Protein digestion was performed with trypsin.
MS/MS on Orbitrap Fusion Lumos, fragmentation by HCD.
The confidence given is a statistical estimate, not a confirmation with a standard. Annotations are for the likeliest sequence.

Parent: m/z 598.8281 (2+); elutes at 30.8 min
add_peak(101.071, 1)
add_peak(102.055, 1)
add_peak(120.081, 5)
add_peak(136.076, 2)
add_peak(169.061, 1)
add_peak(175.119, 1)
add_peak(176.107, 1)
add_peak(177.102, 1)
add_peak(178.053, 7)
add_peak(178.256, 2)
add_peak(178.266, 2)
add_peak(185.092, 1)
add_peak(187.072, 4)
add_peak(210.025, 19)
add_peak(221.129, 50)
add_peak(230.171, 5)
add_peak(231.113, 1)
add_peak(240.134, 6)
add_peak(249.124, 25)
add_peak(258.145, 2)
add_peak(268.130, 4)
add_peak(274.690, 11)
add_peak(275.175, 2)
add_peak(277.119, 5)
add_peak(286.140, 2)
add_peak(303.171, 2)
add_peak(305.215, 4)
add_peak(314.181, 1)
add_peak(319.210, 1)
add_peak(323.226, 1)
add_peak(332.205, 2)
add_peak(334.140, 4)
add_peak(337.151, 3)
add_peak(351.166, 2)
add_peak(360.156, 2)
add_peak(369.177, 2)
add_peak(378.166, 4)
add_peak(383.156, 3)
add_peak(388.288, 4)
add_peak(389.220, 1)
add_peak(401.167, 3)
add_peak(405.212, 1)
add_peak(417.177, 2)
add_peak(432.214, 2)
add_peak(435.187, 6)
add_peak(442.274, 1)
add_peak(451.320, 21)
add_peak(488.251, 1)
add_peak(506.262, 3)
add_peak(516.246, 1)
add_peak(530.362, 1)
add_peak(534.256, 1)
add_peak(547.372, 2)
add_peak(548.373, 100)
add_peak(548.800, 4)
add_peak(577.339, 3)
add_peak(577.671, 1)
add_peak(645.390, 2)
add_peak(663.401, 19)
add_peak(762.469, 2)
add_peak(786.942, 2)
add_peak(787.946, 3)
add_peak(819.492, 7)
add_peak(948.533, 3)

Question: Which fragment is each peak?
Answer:
451.320,y1 +K[+304.2071]
548.373,y2 +P
663.401,y3 +D
762.469,y4 +V
819.492,y5 +G
948.533,y6 +E
249.124,b2 +TF
378.166,b3 +E
435.187,b4 +G
534.256,b5 +V
530.362,y2-H2O
645.390,y3-H2O
231.113,b2-H2O
360.156,b3-H2O
417.177,b4-H2O
516.246,b5-H2O
221.129,a2
506.262,a5
169.061,internal EG-H2O
187.072,internal EG
268.130,internal EGV-H2O
277.119,internal FE
286.140,internal EGV
334.140,internal FEG
369.177,internal GVDP
401.167,internal EGVD
102.055,imm. E
120.081,imm. F
305.215,intact tag

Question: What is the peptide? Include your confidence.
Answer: TFEGVDPK[+304.2071] 0.99

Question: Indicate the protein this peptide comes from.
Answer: Rab GDP dissociation inhibitor beta (Gdi2, Q61598), residues 157 to 164.

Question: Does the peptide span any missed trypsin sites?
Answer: None present.

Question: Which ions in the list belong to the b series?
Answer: b2, b3, b4 and b5.